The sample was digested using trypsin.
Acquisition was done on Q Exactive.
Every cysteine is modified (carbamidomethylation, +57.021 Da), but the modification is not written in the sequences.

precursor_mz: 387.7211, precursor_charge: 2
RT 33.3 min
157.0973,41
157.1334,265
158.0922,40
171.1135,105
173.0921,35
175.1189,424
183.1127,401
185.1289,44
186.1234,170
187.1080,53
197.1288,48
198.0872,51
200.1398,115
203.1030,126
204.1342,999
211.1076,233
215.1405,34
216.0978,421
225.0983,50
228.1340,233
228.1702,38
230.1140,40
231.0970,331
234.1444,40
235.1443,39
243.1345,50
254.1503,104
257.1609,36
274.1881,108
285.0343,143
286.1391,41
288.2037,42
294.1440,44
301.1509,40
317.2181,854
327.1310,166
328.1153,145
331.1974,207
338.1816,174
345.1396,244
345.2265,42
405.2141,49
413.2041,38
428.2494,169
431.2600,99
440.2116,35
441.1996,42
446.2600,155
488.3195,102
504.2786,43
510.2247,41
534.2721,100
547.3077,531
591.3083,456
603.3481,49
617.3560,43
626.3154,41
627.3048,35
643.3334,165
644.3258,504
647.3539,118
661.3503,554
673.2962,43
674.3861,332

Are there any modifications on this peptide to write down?
No, there is none to report.

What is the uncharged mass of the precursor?
Neutral mass = 2 × (m/z − 1.00728) = 773.428 Da.

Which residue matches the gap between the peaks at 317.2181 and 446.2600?
The difference is 129.0419, which corresponds to glutamate (E), residue mass 129.0426.

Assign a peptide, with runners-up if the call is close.
1. LNTEIGK, probability 99%

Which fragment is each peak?
171.1135 int(IG), 186.1234 y2-H2O, 187.1080 y2-NH3, 198.0872 int(NT-H2O), 200.1398 a2, 203.1030 int(TE-CO), 204.1342 y2, 211.1076 b2-NH3, 215.1405 int(EI-CO), 216.0978 int(NT), 228.1340 b2, 231.0970 int(TE), 243.1345 int(EI), 317.2181 y3, 327.1310 int(NTE-H2O), 345.1396 int(NTE), 428.2494 y4-H2O, 440.2116 b4-H2O, 441.1996 b4-NH3, 446.2600 y4, 547.3077 y5, 643.3334 y6-H2O, 644.3258 y6-NH3, 661.3503 y6

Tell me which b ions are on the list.
b2.

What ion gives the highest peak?
It is y2 at m/z 204.1342: the last 2 residues (GK), charge 1+.

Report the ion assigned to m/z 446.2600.
Peak m/z 446.2600 -> y4: the last 4 residues (EIGK), charge 1+.

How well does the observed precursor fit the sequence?
Error -0.9 ppm vs. calculated m/z 387.7214.